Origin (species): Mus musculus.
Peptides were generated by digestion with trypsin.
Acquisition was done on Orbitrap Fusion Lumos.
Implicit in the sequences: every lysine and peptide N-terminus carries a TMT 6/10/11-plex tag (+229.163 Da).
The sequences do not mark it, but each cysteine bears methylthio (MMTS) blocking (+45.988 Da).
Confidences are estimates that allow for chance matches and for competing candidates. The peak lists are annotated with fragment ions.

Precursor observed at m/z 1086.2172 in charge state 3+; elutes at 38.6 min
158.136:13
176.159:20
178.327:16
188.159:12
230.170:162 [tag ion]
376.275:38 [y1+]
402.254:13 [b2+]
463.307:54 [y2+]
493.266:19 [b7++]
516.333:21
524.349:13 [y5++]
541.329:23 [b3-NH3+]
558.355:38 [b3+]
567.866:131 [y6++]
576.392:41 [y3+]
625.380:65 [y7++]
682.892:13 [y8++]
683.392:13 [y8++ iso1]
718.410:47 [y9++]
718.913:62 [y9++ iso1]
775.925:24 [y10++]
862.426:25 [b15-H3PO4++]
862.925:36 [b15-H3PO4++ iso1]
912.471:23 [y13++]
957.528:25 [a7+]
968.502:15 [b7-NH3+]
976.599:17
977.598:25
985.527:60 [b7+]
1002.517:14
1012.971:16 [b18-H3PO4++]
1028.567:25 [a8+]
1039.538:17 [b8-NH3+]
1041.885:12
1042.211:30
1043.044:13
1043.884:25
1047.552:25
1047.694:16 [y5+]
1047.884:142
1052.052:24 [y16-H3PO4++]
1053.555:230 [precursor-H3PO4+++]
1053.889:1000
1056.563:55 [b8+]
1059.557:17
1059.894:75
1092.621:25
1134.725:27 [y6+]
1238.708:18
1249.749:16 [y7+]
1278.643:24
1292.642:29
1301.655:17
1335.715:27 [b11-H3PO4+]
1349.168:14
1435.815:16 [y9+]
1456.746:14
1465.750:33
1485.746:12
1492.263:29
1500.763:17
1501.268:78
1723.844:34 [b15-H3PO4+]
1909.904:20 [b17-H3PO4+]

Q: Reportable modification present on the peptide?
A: Yes, it is modified: phosphorylation on S11.

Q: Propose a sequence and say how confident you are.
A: TARPNSEAPLS(+79.97)GSEDADDSNKLSK
Estimated confidence: 85%
Next best: TARPNSEAPLSGS(+79.97)EDADDSNKLSK (10%)

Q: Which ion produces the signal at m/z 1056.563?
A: mz=1056.563; ion=b8+; description=the first 8 residues (TARPNSEA), charge 1+